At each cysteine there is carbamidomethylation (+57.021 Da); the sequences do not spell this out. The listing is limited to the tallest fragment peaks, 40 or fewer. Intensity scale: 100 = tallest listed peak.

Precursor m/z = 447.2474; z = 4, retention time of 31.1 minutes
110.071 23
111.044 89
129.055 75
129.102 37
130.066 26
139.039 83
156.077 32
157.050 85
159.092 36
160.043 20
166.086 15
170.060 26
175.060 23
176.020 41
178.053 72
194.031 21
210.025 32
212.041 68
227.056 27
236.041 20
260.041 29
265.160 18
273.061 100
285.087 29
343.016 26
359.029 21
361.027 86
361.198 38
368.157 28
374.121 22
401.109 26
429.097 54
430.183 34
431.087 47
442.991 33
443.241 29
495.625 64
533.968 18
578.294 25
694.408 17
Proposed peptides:
#1 WDPTGKIGPKKPLPDH	probable
Elemental formula: C83H128N22O22 | Cleavages seen: 6 of 15 | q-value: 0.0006 | Species: Homo sapiens | Precursor neutral mass: 1784.960 Da | Stretches of unproven order: T4-K11, P12-L13, P14-D15
Peaks accounted for:
H immonium 110.07
y1 156.08
W immonium 159.09
y3 368.16
precursor-NH3++++ 442.99
precursor-NH3++++ isotope 443.24
y14+++ 495.63
y15+++ 533.97
y5 578.29
y13++ 694.41

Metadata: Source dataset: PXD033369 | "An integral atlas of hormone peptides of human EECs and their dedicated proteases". The analysed material came from Homo sapiens. Lysates: urea lysis, methanol/chloroform peptide extraction; supernatants acidified. Reduction/alkylation, Oasis HLB SPE. Nano-LC C18 (Poroshell 50 cm), 95 min gradient, Orbitrap Exploris 480 DDA, stepped HCD. The sample: genotype: CPE knockout. The peptides were not produced by a protease digestion step. The measurements were made on Orbitrap Exploris 480.